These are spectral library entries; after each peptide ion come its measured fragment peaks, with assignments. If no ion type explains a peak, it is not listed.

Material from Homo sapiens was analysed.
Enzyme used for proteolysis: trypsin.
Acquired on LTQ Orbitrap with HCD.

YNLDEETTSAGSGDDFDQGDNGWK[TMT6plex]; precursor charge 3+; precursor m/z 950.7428
101.070	16	imm(Q)
120.080	175	imm(F)
136.075	199	imm(Y)
145.060	34	int GS
159.091	50	imm(W)
173.055	28	int GD
200.139	18	int NL-CO
217.081	15	int DE-CO
228.134	49	int NL
229.117	36	int LD
230.170	162	intact tag
235.107	68	int DF-CO
241.081	18	int EE-H2O
244.092	54	int DQ
245.076	62	int DE
250.117	30	a(2)+
259.092	33	int EE
260.087	18	int SGD
261.087	62	b(2)-NH3+
263.102	58	int DF
278.113	289	b(2)+
288.082	72	int GDD
317.108	35	int GSGD
343.161	44	int NLD
344.121	16	int GDNG
358.160	43	int LDE
374.119	81	int DEE
375.114	49	int SGDD
376.275	999	y(1)+
378.128	17	int DDF
391.161	30	int FDQ
391.198	38	b(3)+
416.140	28	int DQGD
472.203	33	int NLDE
487.204	30	int LDEE
489.198	29	b(4)-NH3+
506.222	52	b(4)+
508.259	29	y(7)-H2O++
508.758	33	y(7)-H2O++ 13C
562.354	338	y(2)+
607.271	15	a(5)+
619.375	532	y(3)+
635.268	51	b(5)+
716.389	67	y(4)-NH3+
733.418	344	y(4)+
747.275	34	b(6)-NH3+
764.308	32	b(6)+
831.418	31	y(5)-NH3+
848.441	150	y(5)+
865.352	17	b(7)+
887.449	40	y(6)-H2O+
888.442	131	y(6)-NH3+
905.466	549	y(6)+
1015.510	40	y(7)-H2O+
1016.498	169	y(7)-NH3+
1033.523	135	y(7)+
1131.517	67	y(8)-NH3+
1148.548	162	y(8)+
Chance of being right: 99%

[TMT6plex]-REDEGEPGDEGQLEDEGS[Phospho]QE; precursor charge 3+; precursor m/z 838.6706
101.071	91	imm(Q)
102.055	302	imm(E)
230.170	530	intact tag
259.091	114	y(2)-NH3+
315.673	120	b(3)++
380.193	106	b(4)++
402.162	385	y(4)-H3PO4+
408.705	184	b(5)++
473.227	607	b(6)++
584.231	76	int PGDEGQ
607.776	999	b(9)++
630.337	104	b(3)+
663.791	76	b(10)-NH3++
672.299	330	b(10)++
700.811	227	b(11)++
756.334	83	b(12)-NH3++
759.380	77	b(4)+
764.839	846	b(12)++
821.383	293	b(13)++
885.903	113	b(14)++
934.410	98	b(15)-H2O++
943.415	340	b(15)++
943.915	484	b(15)++ 13C
945.448	488	b(6)+
1007.939	90	b(16)++
1214.544	84	b(9)+
1326.578	321	b(10)-NH3+
Chance of being right: 99%

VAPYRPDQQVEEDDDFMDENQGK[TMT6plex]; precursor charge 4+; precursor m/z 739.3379
101.070	37	imm(Q)
102.054	55	imm(E)
104.053	88	imm(M)
120.081	336	imm(F)
136.075	34	imm(Y)
143.118	218	a(2)+
171.113	144	b(2)+
217.082	64	int ED-CO
227.066	20	int ED-H2O
229.118	38	int VE
230.170	179	intact tag
231.061	56	int DD
241.081	42	int EE-H2O
243.108	36	int NQ
245.076	109	int ED
247.074	60	int MD
259.092	19	int EE
341.145	19	int PDQ
346.088	78	int DDD
359.118	33	int DEN
376.275	330	y(1)+
394.140	18	int DFM
417.224	118	int PYR
433.296	999	y(2)+
469.203	43	int PDQQ
475.131	43	int EDDD
528.267	35	b(9)++
544.328	168	y(3)-NH3+
561.354	240	y(3)+
587.329	54	b(5)+
629.302	138	int PYRPD
658.370	123	y(4)-NH3+
675.397	197	y(4)+
757.363	100	int PYRPDQ
786.426	19	y(5)-H2O+
787.412	92	y(5)-NH3+
799.406	39	b(7)+
804.440	66	y(5)+
902.440	142	y(6)-NH3+
919.463	130	y(6)+
927.465	41	b(8)+
1033.484	60	y(7)-NH3+
1050.502	36	y(7)+
1055.526	73	b(9)+
1126.596	41	a(10)+
1154.589	54	b(10)+
1283.627	26	b(11)+
1284.636	29	b(11)+ 13C
Chance of being right: 99%

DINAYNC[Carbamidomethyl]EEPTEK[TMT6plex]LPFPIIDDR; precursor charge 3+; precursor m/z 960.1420
136.075	150	imm(Y)
158.092	173	y(1)-NH3+
175.119	444	y(1)+
183.149	63	int LP-CO
186.087	169	int NA
201.123	827	a(2)+
211.144	51	int LP
217.133	49	int PF-CO
228.134	73	int IN
229.118	368	b(2)+
230.170	273	intact tag
245.128	37	int PF
275.080	78	int NC[Carbamidomethyl]
278.113	54	int YN
290.146	754	y(2)+
324.228	22	int PII
325.150	57	b(3)-H2O+
343.161	731	b(3)+
349.150	108	int NAY
386.202	54	a(4)+
396.186	19	b(4)-H2O+
404.123	39	int NC[Carbamidomethyl]E
405.172	114	y(3)+
414.198	496	b(4)+
419.122	68	int C[Carbamidomethyl]EE
439.255	41	int PIID
455.264	21	int LPFP
518.257	91	y(4)+
533.166	41	int NC[Carbamidomethyl]EE
577.261	37	b(5)+
685.408	185	int PTEK[TMT6plex]
711.365	41	y(6)-NH3+
721.930	147	y(10)++
728.392	411	y(6)+
786.452	109	y(11)++
798.491	195	int PTEK[TMT6plex]L
836.975	49	y(12)++
851.330	20	b(7)+
875.461	76	y(7)+
885.501	844	y(13)++
941.018	108	y(14)-H2O++
950.024	194	y(14)++
972.513	999	y(8)+
1005.537	65	y(15)-H2O++
1014.535	107	y(15)++
1015.044	148	y(15)++ 13C
1085.597	147	y(9)+
1086.050	54	y(16)-NH3++
1094.560	243	y(16)++
1142.573	20	y(17)-H2O++
1143.064	124	y(17)-NH3++
1151.579	299	y(17)++
1224.599	59	y(18)-NH3++
1233.112	145	y(18)++
1268.630	47	y(19)++
1325.644	22	y(20)++
Chance of being right: 99%

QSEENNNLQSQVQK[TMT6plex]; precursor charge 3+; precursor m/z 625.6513
101.071	109	a(1)+
102.055	61	imm(E)
188.102	26	a(2)+
198.087	100	b(2)-H2O+
199.071	112	b(2)-NH3+
200.139	46	int NL-CO
216.097	201	b(2)+
217.081	36	int SE
228.134	49	int NL
229.093	51	int NN
230.170	185	intact tag
241.082	44	int EE-H2O
242.149	35	int LQ
244.156	71	y(2)-NH3++
252.671	29	y(2)++
259.092	33	int EE
315.167	43	int SQV
326.145	30	int QSQ-H2O
327.129	53	b(3)-H2O+
328.113	39	b(3)-NH3+
342.175	13	int NNL
343.136	40	int NNN
344.156	23	int QSQ
376.275	539	y(1)+
456.170	25	b(4)-H2O+
456.221	18	int NNNL
464.774	32	y(6)-H2O++
474.181	25	b(4)+
486.324	64	y(2)-H2O+
487.306	216	y(2)-NH3+
504.333	999	y(2)+
570.213	32	b(5)-H2O+
588.224	29	b(5)+
603.401	558	y(3)+
684.255	49	b(6)-H2O+
685.240	44	b(6)-NH3+
702.267	46	b(6)+
714.433	87	y(4)-NH3+
731.459	108	y(4)+
798.299	56	b(7)-H2O+
799.283	129	b(7)-NH3+
801.465	57	y(5)-NH3+
816.310	59	b(7)+
818.491	344	y(5)+
911.381	42	b(8)-H2O+
912.368	102	b(8)-NH3+
928.538	26	y(6)-H2O+
929.393	24	b(8)+
929.523	53	y(6)-NH3+
946.547	82	y(6)+
1039.441	14	b(9)-H2O+
Chance of being right: 99%

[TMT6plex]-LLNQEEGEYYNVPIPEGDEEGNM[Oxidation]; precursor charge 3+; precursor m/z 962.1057
102.054	88	imm(E)
136.075	999	imm(Y)
166.053	160	y(1)+
230.170	539	intact tag
280.095	65	y(2)+
284.123	69	int PEG
298.102	37	int EEG-H2O
316.113	89	int EEG
320.091	33	y(3)-NH3+
343.254	159	b(1)+
377.180	74	int YNV
399.151	225	int PEGD
441.175	89	int YYN
456.336	167	b(2)+
528.193	166	int PEGDE
570.379	147	b(3)+
657.237	161	int PEGDEE
698.439	234	b(4)+
767.253	37	y(7)+
827.477	314	b(5)+
956.523	410	b(6)+
975.333	87	y(9)-H2O+
993.343	509	y(9)+
1013.539	207	b(7)+
1114.591	90	a(8)+
1124.577	70	b(8)-H2O+
1139.489	66	y(11)-CH4SO+
1142.585	892	b(8)+
1203.479	119	y(11)+
1277.658	68	a(9)+
1305.651	359	b(9)+
1468.707	35	b(10)+
1582.753	28	b(11)+
Chance of being right: 99%